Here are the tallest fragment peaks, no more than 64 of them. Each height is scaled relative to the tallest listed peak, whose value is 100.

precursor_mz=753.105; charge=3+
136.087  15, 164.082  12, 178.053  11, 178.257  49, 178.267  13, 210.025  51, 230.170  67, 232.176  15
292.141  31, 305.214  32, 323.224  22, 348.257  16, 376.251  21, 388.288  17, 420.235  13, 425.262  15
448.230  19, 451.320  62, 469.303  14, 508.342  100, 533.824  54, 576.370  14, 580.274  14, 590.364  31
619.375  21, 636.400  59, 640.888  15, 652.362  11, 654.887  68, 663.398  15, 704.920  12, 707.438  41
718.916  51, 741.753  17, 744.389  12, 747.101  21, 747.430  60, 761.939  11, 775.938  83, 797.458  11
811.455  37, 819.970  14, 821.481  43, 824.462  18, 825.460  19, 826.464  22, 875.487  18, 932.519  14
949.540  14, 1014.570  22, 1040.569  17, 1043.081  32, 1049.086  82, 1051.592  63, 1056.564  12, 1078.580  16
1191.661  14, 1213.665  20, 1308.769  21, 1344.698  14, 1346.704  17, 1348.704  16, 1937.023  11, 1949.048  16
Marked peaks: 451.32 (y1), 508.34 (y2), 636.40 (y3), 707.44 (y4), 821.48 (y5), 949.54 (y6), 1078.58 (y7), 1191.66 (y8), 376.25 (b1), 469.30 (b3++), 533.82 (b4++), 590.36 (b5++), 1308.77 (b6), 654.89 (b6++), 718.92 (b7++), 775.94 (b8++), 811.46 (b9++), 875.49 (b10++), 619.38 (y3-NH3), 932.52 (y6-NH3), 348.26 (a1), 747.10 (parent-H2O+++), 747.43 (parent-NH3+++), 305.21 (intact tag)
Likeliest peptide: (+304.21)-AK(+304.21)EELEQNAQGK(+304.21)
Reliability: very high, 99%
PTMs: a TMTpro tag on the N-terminus, a TMTpro tag on K2 and a TMTpro tag on K12
Elemental formula: C79[13C]21H168N20[15N]6O31
Calculated mass: 2256.2895 Da
Share of listed intensity explained: 51%
Backbone bonds with an ion: 10 of 11
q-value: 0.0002
Source protein: Cardiomyopathy-associated protein 5 (Cmya5, Q70KF4)
Position in protein: 387-398
Organism: Mus musculus
Measured neutral mass: 2256.293 Da
Stretches of unproven order: K2-E3

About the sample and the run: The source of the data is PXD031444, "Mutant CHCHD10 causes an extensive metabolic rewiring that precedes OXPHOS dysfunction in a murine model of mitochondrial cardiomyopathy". The material is from Mus musculus. For digestion, trypsin was used. Instrument: Orbitrap Fusion Lumos (fragmentation by HCD).